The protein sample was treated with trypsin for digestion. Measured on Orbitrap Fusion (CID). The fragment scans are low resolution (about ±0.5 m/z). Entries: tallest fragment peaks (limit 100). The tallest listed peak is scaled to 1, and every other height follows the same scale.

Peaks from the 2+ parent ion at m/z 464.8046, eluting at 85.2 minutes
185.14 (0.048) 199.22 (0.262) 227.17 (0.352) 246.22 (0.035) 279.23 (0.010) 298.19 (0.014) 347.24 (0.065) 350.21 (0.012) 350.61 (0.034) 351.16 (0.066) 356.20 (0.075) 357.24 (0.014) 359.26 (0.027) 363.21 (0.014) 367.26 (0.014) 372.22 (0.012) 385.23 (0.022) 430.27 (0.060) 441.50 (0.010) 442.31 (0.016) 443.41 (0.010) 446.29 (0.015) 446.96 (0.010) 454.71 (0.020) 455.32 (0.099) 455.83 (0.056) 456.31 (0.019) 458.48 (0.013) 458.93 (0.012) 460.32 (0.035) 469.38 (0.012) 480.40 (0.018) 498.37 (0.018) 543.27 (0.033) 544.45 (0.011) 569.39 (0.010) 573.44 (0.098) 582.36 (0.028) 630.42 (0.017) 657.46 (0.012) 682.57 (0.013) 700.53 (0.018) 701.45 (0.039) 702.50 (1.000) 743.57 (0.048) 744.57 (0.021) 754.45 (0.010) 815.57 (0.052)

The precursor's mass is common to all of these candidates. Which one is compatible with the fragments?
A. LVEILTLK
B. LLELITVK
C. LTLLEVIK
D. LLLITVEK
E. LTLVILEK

LLELITVK (B).

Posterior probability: 99%
Peak assignments:
ion	m/z
a2	199.22
b2	227.17
y2	246.22
y3	347.24
b3	356.20
b3 iso1	357.24
p-H2O 2+	455.32
y4	460.32
y5	573.44
b5	582.36
y6	702.50
y7	815.57